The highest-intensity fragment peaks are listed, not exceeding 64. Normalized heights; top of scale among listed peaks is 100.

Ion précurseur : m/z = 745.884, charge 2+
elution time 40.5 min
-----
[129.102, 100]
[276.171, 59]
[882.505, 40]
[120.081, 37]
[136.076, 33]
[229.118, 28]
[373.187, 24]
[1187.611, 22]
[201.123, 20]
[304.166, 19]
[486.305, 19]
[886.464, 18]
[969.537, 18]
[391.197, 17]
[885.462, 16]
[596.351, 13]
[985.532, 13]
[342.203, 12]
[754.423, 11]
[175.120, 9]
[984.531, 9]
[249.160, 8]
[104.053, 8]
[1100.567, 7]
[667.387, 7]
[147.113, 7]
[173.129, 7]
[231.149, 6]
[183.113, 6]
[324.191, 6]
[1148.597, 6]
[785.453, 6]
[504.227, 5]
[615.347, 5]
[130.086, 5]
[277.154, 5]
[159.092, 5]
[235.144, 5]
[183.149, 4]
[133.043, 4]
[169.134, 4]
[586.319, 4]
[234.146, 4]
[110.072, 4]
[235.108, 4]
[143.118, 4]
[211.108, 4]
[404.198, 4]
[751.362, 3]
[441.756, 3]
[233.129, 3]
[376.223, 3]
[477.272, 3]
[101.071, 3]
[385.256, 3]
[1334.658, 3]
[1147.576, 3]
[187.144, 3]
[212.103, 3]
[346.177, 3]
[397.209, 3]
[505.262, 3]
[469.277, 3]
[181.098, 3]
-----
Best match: [+57.0215]-VFSMSPGLEPLTR (likely)
Precursor neutral mass: 1489.753 Da
Fragment ions: a1 (129.102) | y8 (882.505) | F immonium (120.081) | b3-18 (373.187) | y11 (1187.611) | b2 (304.166) | y4 (486.305) | y9 (969.537) | b3 (391.197) | y1 (175.120) | M immonium (104.053) | y7 (785.453) | b4-18 (504.227) | y5 (615.347) | int. FS (235.108) | y8^2 (441.756) | int. PGLE (397.209) | y4-17 (469.277)

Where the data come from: Origin (species): Salmo salar. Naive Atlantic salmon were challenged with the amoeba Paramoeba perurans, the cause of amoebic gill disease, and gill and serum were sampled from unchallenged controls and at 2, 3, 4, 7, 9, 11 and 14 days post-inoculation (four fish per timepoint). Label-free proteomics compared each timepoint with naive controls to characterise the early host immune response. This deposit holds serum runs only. Sample details: material: blood serum. The sample was digested using trypsin. Instrument: Q Exactive; fragmentation: HCD.